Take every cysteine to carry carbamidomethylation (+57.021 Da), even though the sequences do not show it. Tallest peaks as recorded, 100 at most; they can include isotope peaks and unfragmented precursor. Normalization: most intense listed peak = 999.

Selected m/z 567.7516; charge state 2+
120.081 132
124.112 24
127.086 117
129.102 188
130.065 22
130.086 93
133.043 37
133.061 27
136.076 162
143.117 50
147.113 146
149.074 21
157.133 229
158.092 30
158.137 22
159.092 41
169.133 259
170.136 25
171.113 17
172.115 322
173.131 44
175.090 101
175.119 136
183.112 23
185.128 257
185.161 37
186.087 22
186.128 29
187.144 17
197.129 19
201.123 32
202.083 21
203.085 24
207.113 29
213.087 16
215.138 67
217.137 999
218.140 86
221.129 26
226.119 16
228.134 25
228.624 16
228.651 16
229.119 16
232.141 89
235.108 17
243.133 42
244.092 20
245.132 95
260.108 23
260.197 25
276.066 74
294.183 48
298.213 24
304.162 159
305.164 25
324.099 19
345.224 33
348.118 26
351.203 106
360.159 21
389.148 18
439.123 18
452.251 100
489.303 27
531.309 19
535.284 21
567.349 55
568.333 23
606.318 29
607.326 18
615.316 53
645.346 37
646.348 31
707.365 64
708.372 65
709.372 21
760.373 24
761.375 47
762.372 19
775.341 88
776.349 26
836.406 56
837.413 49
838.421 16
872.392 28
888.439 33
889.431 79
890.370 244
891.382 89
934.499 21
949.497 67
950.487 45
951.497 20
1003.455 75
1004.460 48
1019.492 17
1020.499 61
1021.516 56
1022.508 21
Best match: MLDCYTGFK
Reliability: secure
Elemental formula: C50H75N11O15S2
Monoisotopic mass: 1133.4886 Da
Precursor error: +0.1 ppm
Intensity explained: 41%
Bonds covered: 8 of 8
Termini: one end was not made by the enzyme
Stretches of unproven order: none
Explained peaks: 147.113 [y1]; 294.183 [y2]; 351.203 [y3]; 452.251 [y4]; 615.316 [y5]; 775.341 [y6]; 890.370 [y7]; 1003.455 [y8]; 245.132 [b2]; 360.159 [b3]; 129.102 [y1-H2O]; 130.086 [y1-NH3]; 217.137 [a2]; 389.148 [internal LDC]; 120.081 [immonium F]; 133.043 [immonium C(cam)]; 136.076 [immonium Y]; 218.140 [a2 iso1]; 776.349 [y6 iso1]; 1004.460 [y8 iso1]

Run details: Protein digestion was performed with trypsin. The spectra come from Q Exactive HF, and fragmentation was by HCD.